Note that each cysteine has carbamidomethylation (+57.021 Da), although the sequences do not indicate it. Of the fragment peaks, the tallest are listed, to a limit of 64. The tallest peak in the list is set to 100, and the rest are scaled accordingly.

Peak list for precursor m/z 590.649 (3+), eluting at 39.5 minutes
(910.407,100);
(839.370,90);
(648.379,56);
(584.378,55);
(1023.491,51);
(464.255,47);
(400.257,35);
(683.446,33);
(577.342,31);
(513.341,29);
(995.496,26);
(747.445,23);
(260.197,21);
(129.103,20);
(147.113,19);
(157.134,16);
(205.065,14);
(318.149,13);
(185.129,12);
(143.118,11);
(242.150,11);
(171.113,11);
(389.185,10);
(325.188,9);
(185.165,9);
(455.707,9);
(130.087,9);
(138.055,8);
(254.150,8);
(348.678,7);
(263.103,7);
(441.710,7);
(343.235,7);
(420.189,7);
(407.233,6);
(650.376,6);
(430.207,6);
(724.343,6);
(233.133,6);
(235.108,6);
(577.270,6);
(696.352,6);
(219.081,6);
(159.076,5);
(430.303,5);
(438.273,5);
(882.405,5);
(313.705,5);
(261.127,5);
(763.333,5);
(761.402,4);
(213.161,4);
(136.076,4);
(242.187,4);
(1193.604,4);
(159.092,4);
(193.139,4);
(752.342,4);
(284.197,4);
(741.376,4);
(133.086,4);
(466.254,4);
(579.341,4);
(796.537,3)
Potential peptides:
* SARDFFDALVALGM[Oxidation]LK, near certain, 99%
PTMs: oxidation on M14
Molecular formula: C80H128N20O23S
Calculated monoisotopic mass: 1768.9182 Da
Share of listed intensity explained: 88%
Bond coverage: 13 of 15
Neutral mass: 1768.925 Da
Stretches of unproven order: S1-A2, R3-D4
Annotated peaks:
y1+ +K 147.113
y2+ +L 260.197
y3+ +M[Oxidation] 407.233
y4+ +G 464.255
y5+ +L 577.342
y6+ +A 648.379
y7+ +V 747.445
b2+ +SA 159.076
b4+ +RD 430.207
b5+ +F 577.270
b6+ +F 724.343
b7+ +D 839.370
b7++ 420.189
b8+ +A 910.407
b8++ 455.707
b9+ +L 1023.491
b11+ +VA 1193.604
y1-H2O+ 129.103
y1-NH3+ 130.087
y2-H2O+ 242.187
y3-CH4SO+ 343.235
y4-CH4SO+ 400.257
y5-CH4SO+ 513.341
y6-CH4SO+ 584.378
y7-CH4SO+ 683.446
a6+ 696.352
a9+ 995.496
int. VA-CO 143.118
int. AL-CO 157.134
int. VA 171.113
int. AL 185.129
int. LV-CO 185.165
int. GM[Oxidation] 205.065
int. LV 213.161
int. M[Oxidation]L-CO 233.133
int. DF-CO 235.108
int. ALG 242.150
int. M[Oxidation]L 261.127
int. DF 263.103
int. ALV 284.197
int. LGM[Oxidation] 318.149
int. ALGM[Oxidation] 389.185

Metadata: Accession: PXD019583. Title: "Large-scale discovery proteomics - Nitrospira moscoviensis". Sample source (organism): Nitrospira moscoviensis. The peptides come from proteins digested with trypsin. The mass spectrometer was Q Exactive.